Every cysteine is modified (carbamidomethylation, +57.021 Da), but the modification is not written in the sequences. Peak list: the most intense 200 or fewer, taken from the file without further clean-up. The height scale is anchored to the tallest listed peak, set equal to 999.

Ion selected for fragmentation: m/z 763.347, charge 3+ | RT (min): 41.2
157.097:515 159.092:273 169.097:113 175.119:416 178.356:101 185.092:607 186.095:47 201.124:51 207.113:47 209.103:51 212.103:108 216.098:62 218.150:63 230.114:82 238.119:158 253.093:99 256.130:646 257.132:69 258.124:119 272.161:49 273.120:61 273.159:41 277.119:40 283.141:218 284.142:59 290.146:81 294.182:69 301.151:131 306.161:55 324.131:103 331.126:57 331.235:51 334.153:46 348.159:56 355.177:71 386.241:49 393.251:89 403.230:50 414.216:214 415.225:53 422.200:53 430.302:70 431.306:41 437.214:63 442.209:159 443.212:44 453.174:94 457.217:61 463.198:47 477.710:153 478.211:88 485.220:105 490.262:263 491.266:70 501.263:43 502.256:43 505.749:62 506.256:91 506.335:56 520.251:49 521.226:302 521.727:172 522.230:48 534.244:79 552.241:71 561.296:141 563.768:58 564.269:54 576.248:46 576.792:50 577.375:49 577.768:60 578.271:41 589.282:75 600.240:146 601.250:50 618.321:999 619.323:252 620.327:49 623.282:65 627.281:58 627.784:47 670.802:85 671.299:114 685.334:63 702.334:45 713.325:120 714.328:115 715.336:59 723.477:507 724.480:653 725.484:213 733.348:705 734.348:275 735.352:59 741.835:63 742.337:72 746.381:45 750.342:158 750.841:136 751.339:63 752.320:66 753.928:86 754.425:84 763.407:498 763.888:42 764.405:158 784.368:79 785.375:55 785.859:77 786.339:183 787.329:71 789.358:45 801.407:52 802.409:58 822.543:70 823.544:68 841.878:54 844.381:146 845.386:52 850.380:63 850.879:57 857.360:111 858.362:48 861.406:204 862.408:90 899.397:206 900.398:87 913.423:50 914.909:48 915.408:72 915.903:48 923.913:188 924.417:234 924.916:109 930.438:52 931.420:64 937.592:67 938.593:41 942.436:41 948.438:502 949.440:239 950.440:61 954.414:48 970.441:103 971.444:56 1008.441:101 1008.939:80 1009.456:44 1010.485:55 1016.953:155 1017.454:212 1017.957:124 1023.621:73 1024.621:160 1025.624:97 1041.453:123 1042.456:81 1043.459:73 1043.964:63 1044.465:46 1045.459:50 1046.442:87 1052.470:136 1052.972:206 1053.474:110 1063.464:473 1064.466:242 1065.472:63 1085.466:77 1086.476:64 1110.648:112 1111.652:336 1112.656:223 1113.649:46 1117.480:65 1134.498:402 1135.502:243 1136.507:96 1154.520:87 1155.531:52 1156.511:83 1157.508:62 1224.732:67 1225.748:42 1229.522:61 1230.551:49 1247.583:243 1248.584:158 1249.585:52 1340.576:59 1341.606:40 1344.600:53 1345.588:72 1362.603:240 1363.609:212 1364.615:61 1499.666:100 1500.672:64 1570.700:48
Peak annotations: 175.119 y1 +R, 290.146 y2 +D, 403.230 y3 +I, 490.262 y4 +S, 561.296 y5 +A, 618.321 y6 +G, 733.348 y7 +D, 861.406 y8 +Q, 948.438 y9 +S, 1063.464 y10 +D, 1134.498 y11 +A, 1247.583 y12 +L, 1362.603 y13 +D, 1499.666 y14 +H, 750.342 y14++, 1570.700 y15 +A, 785.859 y15++, 850.380 y16++ +E, 923.913 y17++ +F, 1016.953 y18++ +W, 1052.470 y19++ +A, 185.092 b2 +SP, 256.130 b3 +A, 442.209 b4 +W, 589.282 b5 +F, 789.358 b7 +EA, 1041.453 b9 +HD, 521.226 b9++, 1154.520 b10 +L, 577.768 b10++, 670.802 b12++ +AD, 273.120 y2-NH3, 301.151 y6-NH3++, 844.381 y8-NH3, 422.200 y8-H2O++, 931.420 y9-NH3, 1045.459 y10-H2O, 1046.442 y10-NH3, 1117.480 y11-NH3, 1230.551 y12-NH3, 1344.600 y13-H2O, 1345.588 y13-NH3, 914.909 y17-H2O++, 915.408 y17-NH3++, 1008.441 y18-NH3++, 238.119 b3-H2O, 157.097 a2, 414.216 a4, 169.097 int PA, 201.124 int SI, 209.103 int AH, 216.098 int SQ, 253.093 int HD, 258.124 int AW, 272.161 int ASI, 277.119 int FE, 306.161 int WF-CO, 324.131 int AHD, 331.126 int DSQ, 334.153 int WF, 355.177 int PAW, 437.214 int AHDL, 453.174 int EAHD, 463.198 int WFE, 159.092 imm. W, 186.095 b2 iso1, 257.132 b3 iso1, 443.212 b4 iso1, 491.266 y4 iso1, 521.727 b9++ iso1, 522.230 b9++ iso2, 578.271 b10++ iso1, 619.323 y6 iso1, 620.327 y6 iso2, 671.299 b12++ iso1, 734.348 y7 iso1, 735.352 y7 iso2, 750.841 y14++ iso1, 751.339 y14++ iso2, 845.386 y8-NH3 iso1, 850.879 y16++ iso1, 862.408 y8 iso1, 915.903 y17-NH3++ iso1, 924.417 y17++ iso1, 924.916 y17++ iso2, 949.440 y9 iso1, 950.440 y9 iso2, 1008.939 y18-NH3++ iso1, 1017.454 y18++ iso1, 1017.957 y18++ iso2, 1042.456 b9 iso1, 1043.459 b9 iso2, 1044.465 b9 iso3, 1052.972 y19++ iso1, 1053.474 y19++ iso2, 1064.466 y10 iso1, 1065.472 y10 iso2, 1135.502 y11 iso1, 1136.507 y11 iso2, 1155.531 b10 iso1, 1248.584 y12 iso1, 1249.585 y12 iso2, 1363.609 y13 iso1, 1364.615 y13 iso2, 1500.672 y14 iso1
Interpretation: SPAWFEAHDLADSQDGASIDR
Estimated confidence: high, 99%
Modifications: none; Chemical formula: C98H142N28O36; Calculated mass: 2287.0142 Da; Explained intensity: 64%; Observed mass: 2287.019 Da; Termini: one end was not made by the enzyme; Order not fixed by the main ion series: S1-P2

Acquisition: Source organism: Arabidopsis thaliana. Sample conditions: material: whole seedlings; time: 11 days old. Enzymatic digestion was performed using trypsin. The mass spectrometer used was Orbitrap Fusion Lumos, with HCD as the fragmentation method.